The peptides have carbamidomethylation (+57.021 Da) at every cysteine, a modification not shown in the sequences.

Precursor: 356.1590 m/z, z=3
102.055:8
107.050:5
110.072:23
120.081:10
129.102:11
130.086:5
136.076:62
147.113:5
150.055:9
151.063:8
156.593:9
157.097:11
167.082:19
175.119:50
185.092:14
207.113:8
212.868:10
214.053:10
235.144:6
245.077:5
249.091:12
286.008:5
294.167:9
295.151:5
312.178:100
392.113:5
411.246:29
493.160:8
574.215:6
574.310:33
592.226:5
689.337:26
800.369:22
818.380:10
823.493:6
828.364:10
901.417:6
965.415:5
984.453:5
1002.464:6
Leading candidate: TM[Oxidation]EDYVHR [0.99]
Mods: oxidation on M2
Chemical formula: C44H67N13O16S
Calculated mass: 1065.4549 Da
Error: +0.2 ppm
Intensity explained: 74%
Backbone bonds with an ion: 7 of 7
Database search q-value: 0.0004
Fragment ions: 102.055 [imm E] | 110.072 [imm H] | 136.076 [imm Y] | 156.593 [y2^2] | 175.119 [y1] | 185.092 [b2-CH4SO] | 245.077 [int ED] | 249.091 [b2] | 294.167 [y2-H2O] | 295.151 [y2-NH3] | 312.178 [y2] | 392.113 [int M[Oxidation]ED] | 411.246 [y3] | 493.160 [b4] | 574.310 [y4] | 592.226 [b5-CH4SO] | 689.337 [y5] | 800.369 [y6-H2O] | 818.380 [y6] | 901.417 [y7-CH4SO] | 965.415 [y7]

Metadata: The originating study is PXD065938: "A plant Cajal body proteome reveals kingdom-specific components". The sample material stems from Nicotiana benthamiana. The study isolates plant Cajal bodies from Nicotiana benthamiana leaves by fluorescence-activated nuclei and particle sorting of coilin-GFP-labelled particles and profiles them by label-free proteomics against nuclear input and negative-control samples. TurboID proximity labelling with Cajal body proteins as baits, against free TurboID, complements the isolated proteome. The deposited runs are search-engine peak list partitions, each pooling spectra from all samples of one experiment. Digested with trypsin. Peaks come from MaxQuant's processed lists, in which most multiply charged fragments are given as 1+.